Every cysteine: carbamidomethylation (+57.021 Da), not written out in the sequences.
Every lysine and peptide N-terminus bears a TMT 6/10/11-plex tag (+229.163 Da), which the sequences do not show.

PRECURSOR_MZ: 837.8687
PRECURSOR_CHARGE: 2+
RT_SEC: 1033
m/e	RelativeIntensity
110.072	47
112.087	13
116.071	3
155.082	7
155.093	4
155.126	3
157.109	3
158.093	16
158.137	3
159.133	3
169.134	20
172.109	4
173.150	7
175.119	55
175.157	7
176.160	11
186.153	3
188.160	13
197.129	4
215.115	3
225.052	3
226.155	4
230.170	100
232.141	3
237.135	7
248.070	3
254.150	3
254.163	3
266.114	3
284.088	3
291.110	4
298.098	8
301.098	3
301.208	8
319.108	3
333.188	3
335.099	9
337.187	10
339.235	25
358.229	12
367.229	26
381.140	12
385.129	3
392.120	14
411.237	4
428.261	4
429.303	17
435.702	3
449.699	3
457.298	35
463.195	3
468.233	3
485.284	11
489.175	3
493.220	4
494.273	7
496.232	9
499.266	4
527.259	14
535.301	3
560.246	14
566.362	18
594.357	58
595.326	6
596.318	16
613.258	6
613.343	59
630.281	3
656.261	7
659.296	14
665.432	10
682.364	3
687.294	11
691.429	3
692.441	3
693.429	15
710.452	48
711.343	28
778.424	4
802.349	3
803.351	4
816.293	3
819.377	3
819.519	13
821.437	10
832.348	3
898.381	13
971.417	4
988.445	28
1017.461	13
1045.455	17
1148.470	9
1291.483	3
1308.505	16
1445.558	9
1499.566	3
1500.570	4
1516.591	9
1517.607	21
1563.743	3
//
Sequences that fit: {"HCCPGGFHCSAR": "99%"}
Modified residues: only the fixed ones | Elemental formula: C65[13C]4H104N23[15N]O19S3 | Theoretical neutral mass: 1673.7176 Da | Error: +3.1 ppm | Cleavages seen: 8 of 11 | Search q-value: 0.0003 | Source protein: Progranulin (Grn, P28798) | Position in protein: 553-564 | Protein's organism: Mus musculus | Precursor neutral mass: 1673.723 Da | Residues the ladder does not order: P4-G6, S10-A11
Fragment ions:
imm. H: 110.072
imm. R-NH3: 112.087
y1-H2O: 157.109
y1-NH3: 158.093
y1: 175.119
cleaved tag: 230.170
internal CSA-H2O: 301.098
internal CSA: 319.108
y3: 333.188
a1: 339.235
b1: 367.229
internal HCS: 385.129
b6++: 449.699
y4: 493.220
internal PGGFH: 496.232
a2: 499.266
b2: 527.259
y5-NH3: 613.258
y5: 630.281
internal PGGFHC: 656.261
a3: 659.296
b3: 687.294
b6: 898.381
y9-NH3: 971.417
y9: 988.445
a7: 1017.461
b7: 1045.455
y10: 1148.470
y11-NH3: 1291.483
y11: 1308.505

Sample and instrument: The origin of the sample is Mus musculus. Recorded for this sample: material: skeletal muscle. The protease used was trypsin. Acquired on Q Exactive HF.